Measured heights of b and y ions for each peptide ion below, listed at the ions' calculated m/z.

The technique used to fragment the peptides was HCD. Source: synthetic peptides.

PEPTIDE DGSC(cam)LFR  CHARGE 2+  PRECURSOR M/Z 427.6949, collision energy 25
173.056 40 b2
175.119 32 y1
260.088 12 b3
298.155 30 y4^2
322.187 76 y2
341.671 35 y5^2
370.181 6 y6^2
420.118 6 b4
435.271 100 y3
533.202 2 b5
595.302 91 y4
682.334 73 y5
739.356 43 y6

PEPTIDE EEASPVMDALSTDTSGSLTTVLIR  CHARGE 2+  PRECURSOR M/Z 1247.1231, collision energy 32
175.119 13 y1
259.092 5 b2
288.203 6 y2
330.130 6 b3
401.287 18 y3
417.162 6 b4
500.355 5 y4
601.403 7 y5
613.283 9 b6
702.451 11 y6
744.323 5 b7
815.535 5 y7
859.350 4 b8
902.567 4 y8
930.387 13 b9
940.985 4 y18^2
959.588 17 y9
1039.046 9 y20^2
1043.471 6 b10
1046.620 18 y10
1147.668 24 y11
1262.695 27 y12
1363.743 43 y13
1450.775 100 y14
1563.859 39 y15
1634.896 26 y16
1749.923 26 y17
1880.963 22 y18

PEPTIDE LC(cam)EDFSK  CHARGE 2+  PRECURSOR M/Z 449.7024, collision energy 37
147.113 45 y1
234.145 100 y2
274.122 12 b2
381.213 73 y3
393.160 5 y6^2
496.240 49 y4
625.283 39 y5
785.313 71 y6

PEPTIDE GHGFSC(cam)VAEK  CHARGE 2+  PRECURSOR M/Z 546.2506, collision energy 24
147.113 10 y1
195.088 100 b2
252.109 15 b3
276.155 7 y2
347.193 8 y3
373.158 2 b7^2
399.178 8 b4
408.677 2 b8^2
446.261 2 y4
486.210 2 b5
517.740 20 y9^2
606.292 3 y5
646.240 2 b6
693.324 13 y6
745.309 5 b7
816.346 7 b8
840.392 13 y7
897.413 97 y8
945.388 10 b9

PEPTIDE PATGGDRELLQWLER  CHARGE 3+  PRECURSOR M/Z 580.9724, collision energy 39
169.097 34 b2
175.119 49 y1
270.145 1 b3
304.162 9 y2
392.683 1 b8^2
417.246 12 y3
603.325 22 y4
621.851 27 y9^2
679.365 1 y10^2
707.875 5 y11^2
731.383 21 y5
736.386 34 y12^2
783.899 1 b14^2
784.358 2 b8
786.910 96 y13^2
822.429 100 y14^2
844.468 21 y6
897.442 2 b9
957.552 14 y7
1010.527 1 b10
1086.594 13 y8

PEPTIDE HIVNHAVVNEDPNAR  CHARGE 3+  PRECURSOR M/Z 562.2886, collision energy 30
175.119 3 y1
251.150 8 b2
301.164 77 b5^2
336.682 100 b6^2
386.217 44 b7^2
435.751 10 b8^2
457.252 63 y4
464.262 11 b4
492.772 5 b9^2
557.294 3 b10^2
572.279 11 y5
601.320 9 b5
611.302 2 y11^2
614.807 6 b11^2
668.324 2 y12^2
672.358 7 b6
701.321 10 y6
717.858 4 y13^2
771.426 6 b7
774.400 4 y14^2
815.364 34 y7
914.433 38 y8
1013.501 19 y9
1084.538 5 y10

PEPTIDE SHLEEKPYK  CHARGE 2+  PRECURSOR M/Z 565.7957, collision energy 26
147.113 9 y1
225.098 100 b2
310.176 4 y2
338.182 31 b3
407.229 24 y3
467.225 11 b4
492.743 7 b8^2
522.280 25 y8^2
535.324 12 y4
596.267 15 b5
664.366 11 y5
724.362 10 b6
793.409 39 y6
821.415 2 b7
906.493 94 y7
984.479 8 b8

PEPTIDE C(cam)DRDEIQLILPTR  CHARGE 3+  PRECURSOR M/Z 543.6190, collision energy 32
175.119 17 y1
187.113 7 y3^2
243.655 4 y4^2
274.100 2 b4^2
276.065 1 b2
276.167 3 y2
338.621 15 b5^2
373.219 95 y3
395.163 14 b6^2
432.166 1 b3
459.193 37 b7^2
486.303 100 y4
515.735 12 b8^2
547.193 7 b4
599.388 89 y5
676.236 75 b5
677.396 1 y11^2
712.472 62 y6
789.320 51 b6
840.530 15 y7
917.378 51 b7
1030.462 28 b8
1143.546 5 b9

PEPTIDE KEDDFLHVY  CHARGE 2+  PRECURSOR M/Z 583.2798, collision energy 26
182.081 10 y1
258.145 1 b2
281.150 21 y2
373.172 3 b3
418.208 12 y3
443.209 100 b7^2
488.199 6 b4
492.743 61 b8^2
531.293 2 y4
635.267 2 b5
678.361 5 y5
748.351 21 b6
793.388 3 y6
885.410 38 b7
908.415 13 y7
984.479 3 b8
1037.457 20 y8

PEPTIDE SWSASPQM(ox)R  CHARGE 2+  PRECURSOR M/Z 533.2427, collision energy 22
274.119 65 b2
317.652 2 y5^2
322.154 1 y2
361.151 11 b3
396.687 5 y7^2
432.188 5 b4
489.727 4 y8^2
519.220 7 b5
547.266 33 y4
634.298 31 y5
705.335 22 y6
792.367 100 y7

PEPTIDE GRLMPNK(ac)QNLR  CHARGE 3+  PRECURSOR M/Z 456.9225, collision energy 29
175.119 19 y1
214.130 7 b2
278.157 5 b5^2
288.203 13 y2
327.214 15 b3
350.709 8 y5^2
402.246 59 y3
420.231 28 b7^2
456.257 18 y7^2
458.254 100 b4
530.305 57 y4
541.282 5 b9^2
669.350 24 b6
700.410 26 y5
814.453 11 y6
839.456 6 b7
911.506 4 y7

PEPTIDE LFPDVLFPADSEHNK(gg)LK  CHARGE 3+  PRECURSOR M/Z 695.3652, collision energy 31
147.113 7 y1
260.197 3 y2
261.160 21 b2
377.222 5 y5^2
473.239 3 b4
485.259 6 y7^2
502.335 2 y3
542.773 4 y8^2
572.308 19 b5
578.291 5 y9^2
616.378 6 y4
626.818 100 y10^2
700.352 70 y11^2
753.437 8 y5
756.894 25 y12^2
806.428 27 y13^2
863.942 17 y14^2
882.479 3 y6
912.468 24 y15^2
969.511 6 y7
1084.538 6 y8
1155.575 5 y9
1252.628 46 y10
1399.696 7 y11
1512.781 1 y12

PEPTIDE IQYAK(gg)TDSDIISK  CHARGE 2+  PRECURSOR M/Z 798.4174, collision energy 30
147.113 21 y1
234.145 50 y2
242.150 100 b2
347.229 19 y3
405.213 26 b3
460.313 12 y4
560.796 16 y9^2
596.314 15 y10^2
662.372 16 y6
677.846 49 y11^2
777.399 22 y7
878.447 80 y8
1120.584 36 y9
1136.522 10 b9
1191.622 55 y10
1354.685 92 y11

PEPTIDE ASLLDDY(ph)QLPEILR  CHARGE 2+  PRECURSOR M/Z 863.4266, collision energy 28
159.076 2 b2
175.119 7 y1
272.160 21 b3
288.203 11 y2
385.245 6 b4
401.287 7 y3
500.271 3 b5
530.330 3 y4
615.298 2 b6
627.382 100 y5
727.850 6 y11^2
740.466 19 y6
784.392 2 y12^2
858.328 2 b7
868.525 11 y7
986.387 4 b8
1099.471 4 b9
1111.555 11 y8
1226.582 15 y9
1325.566 1 b11
1341.609 39 y10
1454.693 7 y11